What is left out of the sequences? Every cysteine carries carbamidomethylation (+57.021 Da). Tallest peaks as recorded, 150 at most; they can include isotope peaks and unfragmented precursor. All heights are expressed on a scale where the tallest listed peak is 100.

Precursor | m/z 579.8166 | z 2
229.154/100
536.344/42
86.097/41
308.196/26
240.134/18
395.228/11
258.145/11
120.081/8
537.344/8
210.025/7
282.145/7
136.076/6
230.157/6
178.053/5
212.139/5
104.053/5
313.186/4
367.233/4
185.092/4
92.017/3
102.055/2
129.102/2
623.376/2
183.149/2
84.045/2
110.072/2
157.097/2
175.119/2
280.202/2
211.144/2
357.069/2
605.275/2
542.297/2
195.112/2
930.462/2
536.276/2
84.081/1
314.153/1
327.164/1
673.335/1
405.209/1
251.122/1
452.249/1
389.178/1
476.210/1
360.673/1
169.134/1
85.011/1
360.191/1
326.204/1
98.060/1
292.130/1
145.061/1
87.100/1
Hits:
#1 GSLMFSPPLPL | very strong
PTMs: none
Monoisotopic mass: 1157.6155 Da
Precursor error: +2.7 ppm
Backbone bonds with an ion: 5 of 10
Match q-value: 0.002
Order taken from the database: G1-S2, M4-F5, P7-L9, P10-L11
Ions assigned: {"86.097": "L/I immonium", "87.100": "L/I immonium 13C", "104.053": "M immonium", "120.081": "F immonium", "145.061": "b2", "157.097": "internal-SP-CO", "185.092": "internal-SP", "195.112": "internal-PP", "211.144": "y2-H2O", "229.154": "y2", "230.157": "y2 13C", "240.134": "b3-H2O", "258.145": "b3", "282.145": "internal-SPP", "308.196": "internal-PPL", "395.228": "internal-SPPL", "536.344": "y5", "537.344": "y5 13C", "605.275": "b6-H2O", "623.376": "y6"}

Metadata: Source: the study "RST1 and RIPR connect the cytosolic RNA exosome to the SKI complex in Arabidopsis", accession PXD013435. The biological material was derived from Arabidopsis thaliana. Sample details: strain: Col-0; material: flower buds. The proteins had been digested by trypsin. Acquisition instrument: Q Exactive.